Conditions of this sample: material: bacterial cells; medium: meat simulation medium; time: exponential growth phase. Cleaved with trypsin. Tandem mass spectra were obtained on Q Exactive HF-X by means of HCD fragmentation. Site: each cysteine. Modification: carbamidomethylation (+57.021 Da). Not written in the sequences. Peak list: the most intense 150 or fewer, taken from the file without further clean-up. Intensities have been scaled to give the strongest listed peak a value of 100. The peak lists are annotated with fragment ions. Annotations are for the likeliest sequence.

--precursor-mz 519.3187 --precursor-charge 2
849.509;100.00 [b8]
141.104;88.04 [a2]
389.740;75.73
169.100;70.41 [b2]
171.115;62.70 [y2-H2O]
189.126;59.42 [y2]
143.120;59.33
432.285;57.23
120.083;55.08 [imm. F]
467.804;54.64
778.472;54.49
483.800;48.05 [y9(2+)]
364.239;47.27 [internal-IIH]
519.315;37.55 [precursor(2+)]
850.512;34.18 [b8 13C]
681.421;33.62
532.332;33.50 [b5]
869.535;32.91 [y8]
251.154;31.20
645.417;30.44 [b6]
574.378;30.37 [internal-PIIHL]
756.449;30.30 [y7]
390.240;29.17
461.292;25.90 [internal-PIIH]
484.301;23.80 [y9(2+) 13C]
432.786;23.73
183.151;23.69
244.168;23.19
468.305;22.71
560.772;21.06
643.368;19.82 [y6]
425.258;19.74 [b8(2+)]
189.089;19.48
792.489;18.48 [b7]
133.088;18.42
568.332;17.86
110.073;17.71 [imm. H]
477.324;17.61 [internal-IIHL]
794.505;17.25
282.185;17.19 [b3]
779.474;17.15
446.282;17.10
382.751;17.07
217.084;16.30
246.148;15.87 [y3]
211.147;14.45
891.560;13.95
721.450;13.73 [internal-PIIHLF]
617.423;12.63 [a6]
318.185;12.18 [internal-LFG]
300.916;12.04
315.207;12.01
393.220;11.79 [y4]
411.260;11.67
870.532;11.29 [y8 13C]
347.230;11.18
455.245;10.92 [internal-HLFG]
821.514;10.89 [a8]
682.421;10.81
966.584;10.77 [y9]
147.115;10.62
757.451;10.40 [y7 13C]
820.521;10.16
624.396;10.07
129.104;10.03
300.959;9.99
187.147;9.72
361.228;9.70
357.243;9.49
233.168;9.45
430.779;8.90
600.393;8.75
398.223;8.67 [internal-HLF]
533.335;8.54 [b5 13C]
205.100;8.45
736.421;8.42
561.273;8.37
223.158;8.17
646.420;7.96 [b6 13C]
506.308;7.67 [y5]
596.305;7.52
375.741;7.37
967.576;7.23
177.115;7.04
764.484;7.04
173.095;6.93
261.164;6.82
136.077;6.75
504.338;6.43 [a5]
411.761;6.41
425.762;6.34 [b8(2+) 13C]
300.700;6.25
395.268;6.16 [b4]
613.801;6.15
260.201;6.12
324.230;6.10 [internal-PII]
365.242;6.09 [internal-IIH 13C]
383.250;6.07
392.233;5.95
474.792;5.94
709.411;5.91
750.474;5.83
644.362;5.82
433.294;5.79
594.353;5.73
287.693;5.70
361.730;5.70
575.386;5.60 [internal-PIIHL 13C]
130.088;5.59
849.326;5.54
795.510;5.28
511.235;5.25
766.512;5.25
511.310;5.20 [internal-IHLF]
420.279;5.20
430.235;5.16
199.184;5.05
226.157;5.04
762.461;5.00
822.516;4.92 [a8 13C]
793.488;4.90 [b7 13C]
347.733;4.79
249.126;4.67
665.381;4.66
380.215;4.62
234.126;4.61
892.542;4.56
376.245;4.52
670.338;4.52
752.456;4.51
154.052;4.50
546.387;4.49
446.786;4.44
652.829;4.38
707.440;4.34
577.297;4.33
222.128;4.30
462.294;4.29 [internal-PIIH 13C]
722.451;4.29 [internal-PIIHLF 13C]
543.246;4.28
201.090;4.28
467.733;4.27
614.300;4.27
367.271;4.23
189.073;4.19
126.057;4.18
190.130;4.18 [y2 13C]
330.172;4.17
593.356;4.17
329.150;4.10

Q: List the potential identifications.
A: APIIHLFGLG
Estimated confidence: very strong
Close rivals: n/a

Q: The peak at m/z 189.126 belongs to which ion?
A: For m/z 189.126, the assignment is y2: the last 2 residues (LG), charge 1+.